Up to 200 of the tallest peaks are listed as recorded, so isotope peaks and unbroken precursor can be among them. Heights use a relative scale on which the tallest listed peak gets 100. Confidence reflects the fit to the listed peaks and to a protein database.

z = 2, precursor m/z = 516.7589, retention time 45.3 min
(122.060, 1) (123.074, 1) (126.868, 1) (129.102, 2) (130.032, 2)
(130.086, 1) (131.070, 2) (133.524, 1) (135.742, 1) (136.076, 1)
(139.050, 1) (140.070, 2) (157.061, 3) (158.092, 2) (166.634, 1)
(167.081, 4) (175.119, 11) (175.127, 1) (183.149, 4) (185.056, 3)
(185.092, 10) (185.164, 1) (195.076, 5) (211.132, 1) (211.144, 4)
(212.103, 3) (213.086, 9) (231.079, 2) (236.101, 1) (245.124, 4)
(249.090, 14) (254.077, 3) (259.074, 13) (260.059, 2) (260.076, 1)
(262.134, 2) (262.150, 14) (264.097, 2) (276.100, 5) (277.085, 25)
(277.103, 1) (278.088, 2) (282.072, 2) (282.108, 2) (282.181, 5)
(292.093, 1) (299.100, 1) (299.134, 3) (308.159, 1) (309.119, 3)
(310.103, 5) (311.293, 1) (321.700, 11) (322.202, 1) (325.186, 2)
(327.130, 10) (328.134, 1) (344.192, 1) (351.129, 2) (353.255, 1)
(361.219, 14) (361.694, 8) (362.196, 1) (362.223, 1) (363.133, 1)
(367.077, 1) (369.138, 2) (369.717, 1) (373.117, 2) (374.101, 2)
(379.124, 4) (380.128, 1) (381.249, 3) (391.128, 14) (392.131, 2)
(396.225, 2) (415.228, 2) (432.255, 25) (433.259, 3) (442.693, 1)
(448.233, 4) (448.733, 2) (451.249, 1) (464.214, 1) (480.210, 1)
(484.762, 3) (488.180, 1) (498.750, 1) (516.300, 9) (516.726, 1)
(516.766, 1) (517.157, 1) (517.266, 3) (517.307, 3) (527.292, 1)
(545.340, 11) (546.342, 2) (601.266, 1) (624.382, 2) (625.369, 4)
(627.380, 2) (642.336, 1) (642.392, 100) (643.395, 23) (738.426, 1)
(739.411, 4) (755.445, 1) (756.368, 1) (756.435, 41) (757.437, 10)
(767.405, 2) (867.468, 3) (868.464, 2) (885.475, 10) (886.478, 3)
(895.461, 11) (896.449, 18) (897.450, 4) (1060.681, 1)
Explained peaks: 175.119: y(1); 262.150: y(2); 361.219: y(3); 432.255: y(4); 545.340: y(5); 642.392: y(6); 321.700: y(6)²⁺; 756.435: y(7); 885.475: y(8); 277.085: b(2); 391.128: b(3); 488.180: b(4); 601.266: b(5); 158.092: y(1)-NH3; 245.124: y(2)-NH3; 344.192: y(3)-NH3; 415.228: y(4)-NH3; 624.382: y(6)-H2O; 625.369: y(6)-NH3; 738.426: y(7)-H2O; 739.411: y(7)-NH3; 369.717: y(7)-H2O²⁺; 867.468: y(8)-H2O; 213.086: b(2)-CH4SO; 259.074: b(2)-H2O; 327.130: b(3)-CH4SO; 373.117: b(3)-H2O; 374.101: b(3)-NH3; 249.090: a(2); 363.133: a(3); 484.762: precursor-CH4SO²⁺; 183.149: int. PL-CO; 211.144: int. PL; 212.103: int. NP; 282.181: int. PLA; 325.186: int. NPL; 381.249: int. PLAV; 396.225: int. NPLA; 260.076: b(2)-H2O M+1; 278.088: b(2) M+1; 322.202: y(6)²⁺ M+1; 328.134: b(3)-CH4SO M+1; 362.223: y(3) M+1; 392.131: b(3) M+1; 433.259: y(4) M+1; 546.342: y(5) M+1; 643.395: y(6) M+1; 757.437: y(7) M+1; 868.464: y(8)-H2O M+1; 886.478: y(8) M+1
Top candidate: M[+15.9949]ENPLAVSR (prob. 99%)
Modifications: oxidation on M1 | Chemical formula: C42H73N13O15S | Calculated mass: 1031.5070 Da | Error: -3.6 ppm | Share of listed intensity explained: 71% | Backbone bonds with an ion: 8 of 8 | Neutral mass: 1031.503 Da

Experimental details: Sample from Marchantia polymorpha. The enzyme used for digestion was trypsin. Instrument used: Orbitrap Exploris 480. Fragmentation used: HCD.